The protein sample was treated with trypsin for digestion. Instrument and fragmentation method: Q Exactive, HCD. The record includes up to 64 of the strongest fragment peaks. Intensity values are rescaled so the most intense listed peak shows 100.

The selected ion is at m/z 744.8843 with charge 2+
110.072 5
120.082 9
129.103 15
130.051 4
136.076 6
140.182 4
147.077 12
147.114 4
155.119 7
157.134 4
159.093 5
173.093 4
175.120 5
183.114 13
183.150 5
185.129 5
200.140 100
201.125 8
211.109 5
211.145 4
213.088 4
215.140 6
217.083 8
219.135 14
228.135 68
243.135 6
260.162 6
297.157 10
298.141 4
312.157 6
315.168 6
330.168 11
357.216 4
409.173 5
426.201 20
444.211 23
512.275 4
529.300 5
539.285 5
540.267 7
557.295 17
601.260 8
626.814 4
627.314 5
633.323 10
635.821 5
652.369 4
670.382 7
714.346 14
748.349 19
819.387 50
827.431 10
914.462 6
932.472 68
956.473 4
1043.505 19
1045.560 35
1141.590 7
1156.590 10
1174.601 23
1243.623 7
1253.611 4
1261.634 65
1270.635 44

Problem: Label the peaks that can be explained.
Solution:
y(2) +IS	219.135
y(5) +REE	633.323
y(6) +D	748.349
y(7) +A	819.387
y(8) +L	932.472
y(9) +I	1045.560
y(10) +E	1174.601
y(11) +S	1261.634
b(2) +NL	228.135
b(3) +S	315.168
b(4) +E	444.211
b(5) +I	557.295
b(6) +L	670.382
b(10)	1141.590
b(11) +E	1270.635
b(11)(2+)	635.821
y(2)-H2O	201.125
y(3)-H2O	330.168
y(8)-H2O	914.462
y(10)-H2O	1156.590
y(11)-H2O	1243.623
b(2)-NH3	211.109
b(3)-H2O	297.157
b(3)-NH3	298.141
b(4)-H2O	426.201
b(5)-H2O	539.285
b(5)-NH3	540.267
b(6)-H2O	652.369
b(11)-NH3	1253.611
b(11)-H2O(2+)	626.814
a(2)	200.140
a(5)	529.300
LA-CO internal	157.134
LA internal	185.129
EI-CO internal	215.140
SE internal	217.083
EI internal	243.135
b(11)-H2O(2+)+i	627.314

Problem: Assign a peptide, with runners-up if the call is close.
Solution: NLSEILADREEIS - 99%

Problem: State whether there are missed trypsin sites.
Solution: The number of missed sites is 1: after R9.

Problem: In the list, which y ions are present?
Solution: y2, y5, y6, y7, y8, y9, y10 and y11.

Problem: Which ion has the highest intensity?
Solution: The signal at m/z 200.140 corresponds to a(2), namely the first 2 residues (NL), charge 1+, minus CO.

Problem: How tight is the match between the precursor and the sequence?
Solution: The calculated m/z is 744.8807, so the error is +4.9 ppm.